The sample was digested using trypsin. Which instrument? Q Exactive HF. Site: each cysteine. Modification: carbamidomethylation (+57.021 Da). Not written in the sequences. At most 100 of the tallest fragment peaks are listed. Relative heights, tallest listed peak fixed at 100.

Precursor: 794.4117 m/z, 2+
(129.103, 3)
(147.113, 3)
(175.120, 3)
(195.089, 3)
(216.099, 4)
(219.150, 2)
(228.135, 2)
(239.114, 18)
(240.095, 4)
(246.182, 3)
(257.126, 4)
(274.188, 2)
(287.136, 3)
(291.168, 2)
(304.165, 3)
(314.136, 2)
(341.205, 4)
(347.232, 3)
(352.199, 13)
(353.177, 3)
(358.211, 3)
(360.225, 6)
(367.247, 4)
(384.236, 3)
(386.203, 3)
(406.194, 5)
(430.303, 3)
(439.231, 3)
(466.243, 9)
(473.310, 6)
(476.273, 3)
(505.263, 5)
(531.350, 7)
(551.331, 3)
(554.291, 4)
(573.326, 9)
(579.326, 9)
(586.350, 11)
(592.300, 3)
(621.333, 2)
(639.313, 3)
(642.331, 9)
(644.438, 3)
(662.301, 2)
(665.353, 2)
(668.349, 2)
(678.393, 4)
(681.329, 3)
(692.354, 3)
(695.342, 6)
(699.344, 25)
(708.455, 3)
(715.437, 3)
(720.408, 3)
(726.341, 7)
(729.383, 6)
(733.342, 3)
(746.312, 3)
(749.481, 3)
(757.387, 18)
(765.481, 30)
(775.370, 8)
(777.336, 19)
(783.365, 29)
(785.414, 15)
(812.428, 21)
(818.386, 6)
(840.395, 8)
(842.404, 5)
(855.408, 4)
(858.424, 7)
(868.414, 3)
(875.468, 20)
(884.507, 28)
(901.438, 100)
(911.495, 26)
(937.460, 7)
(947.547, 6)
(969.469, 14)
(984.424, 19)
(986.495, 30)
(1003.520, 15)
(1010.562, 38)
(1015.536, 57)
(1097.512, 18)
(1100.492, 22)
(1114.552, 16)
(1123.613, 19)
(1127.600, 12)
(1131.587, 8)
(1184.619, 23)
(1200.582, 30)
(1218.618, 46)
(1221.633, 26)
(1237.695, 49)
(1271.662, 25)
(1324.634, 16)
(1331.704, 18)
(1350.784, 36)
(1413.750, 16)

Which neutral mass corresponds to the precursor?
1586.809 Da [(m/z − 1.00728) × 2].

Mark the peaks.
147.113 [y(1)], 246.182 [y(2)], 360.225 [y(3)], 473.310 [y(4)], 715.437 [y(6)], 875.468 [y(7)], 1003.520 [y(8)], 1131.587 [y(9)], 1218.618 [y(10)], 1331.704 [y(11)], 257.126 [b(2)], 129.103 [y(1)-H2O], 986.495 [y(8)-NH3], 1114.552 [y(9)-NH3], 239.114 [b(2)-H2O], 240.095 [b(2)-NH3], 352.199 [b(3)-H2O], 439.231 [b(4)-H2O], 984.424 [b(8)-H2O], 1097.512 [b(9)-H2O], 1324.634 [b(11)-H2O], 785.414 [precursor-H2O^2]

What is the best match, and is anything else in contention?
QQLSQQCELLNVK
Certainty: firm

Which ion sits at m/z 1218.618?
Ion: y(10). m/z: 1218.618. Corresponds to the last 10 residues (SQQCELLNVK), charge 1+.

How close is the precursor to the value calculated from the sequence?
The calculated m/z comes out at 794.4116, for an error of +0.1 ppm.

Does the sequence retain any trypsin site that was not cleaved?
None present.